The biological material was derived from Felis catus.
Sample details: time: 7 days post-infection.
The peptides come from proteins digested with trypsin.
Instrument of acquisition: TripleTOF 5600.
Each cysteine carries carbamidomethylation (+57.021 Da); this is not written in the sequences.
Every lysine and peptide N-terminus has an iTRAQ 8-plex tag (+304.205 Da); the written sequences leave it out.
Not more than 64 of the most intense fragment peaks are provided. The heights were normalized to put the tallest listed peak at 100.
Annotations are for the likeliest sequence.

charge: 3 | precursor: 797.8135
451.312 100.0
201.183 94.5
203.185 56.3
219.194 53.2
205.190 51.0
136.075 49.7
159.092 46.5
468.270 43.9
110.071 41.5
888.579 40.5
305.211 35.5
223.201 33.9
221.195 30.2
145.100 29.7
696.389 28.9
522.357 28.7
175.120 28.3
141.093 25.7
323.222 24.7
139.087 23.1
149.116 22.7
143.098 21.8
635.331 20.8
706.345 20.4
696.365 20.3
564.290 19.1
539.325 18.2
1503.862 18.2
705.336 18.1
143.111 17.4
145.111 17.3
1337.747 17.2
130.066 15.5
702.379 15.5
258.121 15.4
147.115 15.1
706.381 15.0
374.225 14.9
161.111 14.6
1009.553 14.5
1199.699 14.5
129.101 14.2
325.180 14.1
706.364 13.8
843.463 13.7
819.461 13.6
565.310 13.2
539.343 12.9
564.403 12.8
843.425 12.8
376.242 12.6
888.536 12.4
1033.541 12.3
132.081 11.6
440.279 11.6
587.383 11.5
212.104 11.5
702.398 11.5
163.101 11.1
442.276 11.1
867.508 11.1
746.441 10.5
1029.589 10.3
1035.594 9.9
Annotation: 451.312 (y1); 564.403 (y2); 888.579 (y5); 468.270 (b1); 696.389 (b3); 843.463 (b4); 1503.862 (b7); 440.279 (a1); 136.075 (imm Y); 305.211 (cleaved tag)
Peptide matches:
#1 YLDFLKDPNLIK, probability 99%
Chemical formula: C92[13C]21H183N24[15N]3O28
Theoretical neutral mass: 2390.4341 Da
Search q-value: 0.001
Source protein: Aminopeptidase (ENPEP, A0ABI7YXB6)
Residues: 830-841
Taxon: Felis catus